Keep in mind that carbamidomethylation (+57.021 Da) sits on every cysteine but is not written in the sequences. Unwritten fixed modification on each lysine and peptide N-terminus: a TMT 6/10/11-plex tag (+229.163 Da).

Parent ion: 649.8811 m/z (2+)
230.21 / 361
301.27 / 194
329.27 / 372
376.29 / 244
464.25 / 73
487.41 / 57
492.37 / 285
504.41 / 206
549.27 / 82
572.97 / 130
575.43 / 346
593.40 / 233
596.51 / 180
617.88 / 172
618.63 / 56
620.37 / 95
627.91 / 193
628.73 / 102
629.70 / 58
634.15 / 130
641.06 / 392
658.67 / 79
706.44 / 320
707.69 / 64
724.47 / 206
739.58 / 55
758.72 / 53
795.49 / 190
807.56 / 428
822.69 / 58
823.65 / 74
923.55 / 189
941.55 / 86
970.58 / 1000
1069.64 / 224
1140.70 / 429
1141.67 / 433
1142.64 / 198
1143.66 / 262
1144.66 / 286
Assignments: y1 = 376.29, y2 = 504.41, y3 = 575.43, y4 = 706.44, y5 = 807.56, y6 = 970.58, b1 = 329.27, b2 = 492.37, b3 = 593.40, b4 = 724.47, b5 = 795.49, b6 = 923.55, y2-NH3 = 487.41, a1 = 301.27, a2 = 464.25, precursor-H2O 2+ = 641.06
Candidates: {"VYTMAQK": "99%"}
Mods: only the fixed ones
Molecular formula: C53[13C]8H101N11[15N]2O15S
Calculated monoisotopic mass: 1297.7470 Da
Precursor error: +0.5 ppm
Backbone bonds with an ion: 6 of 6
Protein match: Protein mono-ADP-ribosyltransferase PARP14 (PARP14, Q460N5)
Taxon: Homo sapiens
Order taken from the database: none

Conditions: Sample source (organism): Homo sapiens. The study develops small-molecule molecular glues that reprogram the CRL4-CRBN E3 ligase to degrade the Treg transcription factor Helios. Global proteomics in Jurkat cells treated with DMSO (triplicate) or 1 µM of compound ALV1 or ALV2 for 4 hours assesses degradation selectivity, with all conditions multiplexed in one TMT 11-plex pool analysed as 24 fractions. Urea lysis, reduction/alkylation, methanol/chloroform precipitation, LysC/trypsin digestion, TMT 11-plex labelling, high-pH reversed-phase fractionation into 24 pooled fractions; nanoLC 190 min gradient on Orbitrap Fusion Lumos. The sample: run type: fraction series; strain: Jurkat; material: cells; health: T-cell acute lymphoblastic leukemia cell line; time: 4 hours; tmt channels: vehicle (DMSO) x3, ALV1 1 µM, ALV2 1 µM; fraction: 24. Proteolytic enzyme: trypsin. Instrument used: Orbitrap Fusion Lumos. Fragmentation used: CID. Fragment m/z values are accurate only to about 0.5.